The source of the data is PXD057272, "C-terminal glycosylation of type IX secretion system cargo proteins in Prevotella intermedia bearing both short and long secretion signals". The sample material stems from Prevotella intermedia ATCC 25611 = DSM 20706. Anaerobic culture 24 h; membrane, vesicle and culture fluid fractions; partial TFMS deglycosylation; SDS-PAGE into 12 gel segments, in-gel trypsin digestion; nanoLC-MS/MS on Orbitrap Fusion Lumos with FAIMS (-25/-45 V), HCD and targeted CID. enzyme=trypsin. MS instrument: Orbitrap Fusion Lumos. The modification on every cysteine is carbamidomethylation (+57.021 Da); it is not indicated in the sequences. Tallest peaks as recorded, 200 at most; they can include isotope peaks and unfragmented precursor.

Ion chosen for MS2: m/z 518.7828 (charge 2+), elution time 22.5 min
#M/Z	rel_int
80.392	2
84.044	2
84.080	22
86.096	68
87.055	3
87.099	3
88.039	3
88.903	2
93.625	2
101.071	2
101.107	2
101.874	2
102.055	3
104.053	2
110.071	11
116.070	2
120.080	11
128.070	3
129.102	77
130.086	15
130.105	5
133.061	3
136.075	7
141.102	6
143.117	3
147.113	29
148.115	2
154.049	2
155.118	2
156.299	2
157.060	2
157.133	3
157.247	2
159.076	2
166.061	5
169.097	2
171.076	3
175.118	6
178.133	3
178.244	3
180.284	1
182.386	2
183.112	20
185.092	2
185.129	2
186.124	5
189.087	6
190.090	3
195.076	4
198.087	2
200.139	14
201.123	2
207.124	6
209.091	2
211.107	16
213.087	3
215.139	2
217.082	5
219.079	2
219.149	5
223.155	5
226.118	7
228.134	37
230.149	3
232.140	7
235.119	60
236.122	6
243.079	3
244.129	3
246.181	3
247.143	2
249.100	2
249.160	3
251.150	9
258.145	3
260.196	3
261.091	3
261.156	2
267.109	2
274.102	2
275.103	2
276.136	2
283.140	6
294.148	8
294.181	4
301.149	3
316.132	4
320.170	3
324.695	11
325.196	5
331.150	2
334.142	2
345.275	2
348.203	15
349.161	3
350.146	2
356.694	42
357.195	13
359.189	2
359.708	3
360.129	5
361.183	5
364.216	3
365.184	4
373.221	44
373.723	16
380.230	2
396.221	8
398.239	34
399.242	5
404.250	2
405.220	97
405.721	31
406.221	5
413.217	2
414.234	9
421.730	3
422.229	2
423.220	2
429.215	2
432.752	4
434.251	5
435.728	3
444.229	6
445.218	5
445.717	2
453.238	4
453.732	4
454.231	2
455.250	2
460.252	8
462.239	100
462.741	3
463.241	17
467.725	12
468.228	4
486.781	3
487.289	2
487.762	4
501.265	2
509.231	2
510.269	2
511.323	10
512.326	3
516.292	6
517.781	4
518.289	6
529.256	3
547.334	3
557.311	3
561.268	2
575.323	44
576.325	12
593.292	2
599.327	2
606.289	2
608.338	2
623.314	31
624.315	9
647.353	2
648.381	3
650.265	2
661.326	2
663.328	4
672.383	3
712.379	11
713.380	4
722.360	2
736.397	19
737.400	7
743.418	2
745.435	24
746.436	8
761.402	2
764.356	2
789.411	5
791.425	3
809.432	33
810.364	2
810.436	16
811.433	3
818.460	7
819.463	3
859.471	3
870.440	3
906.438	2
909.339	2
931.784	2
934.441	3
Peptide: INPHIPAM(+15.99)K [0.99]
PTMs: oxidation on M8; Molecular formula: C46H77N13O12S; Share of listed intensity explained: 63%; Cleavages seen: 6 of 8; From protein: 2-C-methyl-D-erythritol 2,4-cyclodiphosphate synthase (ispF, A0A1P8JMJ6); Precursor neutral mass: 1035.551 Da
Explained peaks: 147.113 is y1; 294.148 is y2; 365.184 is y3; 712.379 is y6; 356.694 is y6++; 809.432 is y7; 405.220 is y7++; 228.134 is b2; 575.323 is b5; 672.383 is b6; 743.418 is b7; 129.102 is y1-H2O; 130.086 is y1-NH3; 230.149 is y2-CH4SO; 276.136 is y2-H2O; 398.239 is y4-CH4SO; 444.229 is y4-H2O; 511.323 is y5-CH4SO; 648.381 is y6-CH4SO; 324.695 is y6-CH4SO++; 745.435 is y7-CH4SO; 373.221 is y7-CH4SO++; 859.471 is y8-CH4SO; 453.732 is y8-NH3++; 211.107 is b2-NH3; 445.218 is b4-NH3; 200.139 is a2; 547.334 is a5; 486.781 is p-CH4SO++; 510.269 is p-NH3++; 141.102 is internal PA-CO; 169.097 is internal PA; 207.124 is internal PH-CO; 219.079 is internal AM(+15.99); 223.155 is internal HI-CO; 235.119 is internal PH; 251.150 is internal HI; 316.132 is internal PAM(+15.99); 348.203 is internal PHI; 349.161 is internal NPH; 429.215 is internal IPAM(+15.99); 516.292 is internal PHIPA; 663.328 is internal PHIPAM(+15.99); 84.080 is K-NH3 immonium; 86.096 is L/I immonium; 87.055 is N immonium; 101.107 is K immonium; 104.053 is M immonium; 110.071 is H immonium; 87.099 is L/I immonium isotope; 130.105 is y1-H2O isotope; 148.115 is y1 isotope; 236.122 is internal PH isotope; 325.196 is y6-CH4SO++ isotope; 357.195 is y6++ isotope; 373.723 is y7-CH4SO++ isotope; 399.242 is y4-CH4SO isotope; 405.721 is y7++ isotope; 406.221 is y7++ 2nd isotope; 454.231 is y8-NH3++ isotope; 512.326 is y5-CH4SO isotope; 576.325 is b5 isotope; 713.380 is y6 isotope; 746.436 is y7-CH4SO isotope; 810.436 is y7 isotope; 811.433 is y7 2nd isotope
Probably co-isolated: GDKLYVEGR/2 at m/z 518.77, with 175.118 is y1; 232.140 is y2; 301.149 is b3; 361.183 is y3; 414.234 is b4; 460.252 is y4; 623.314 is y5; 736.397 is y6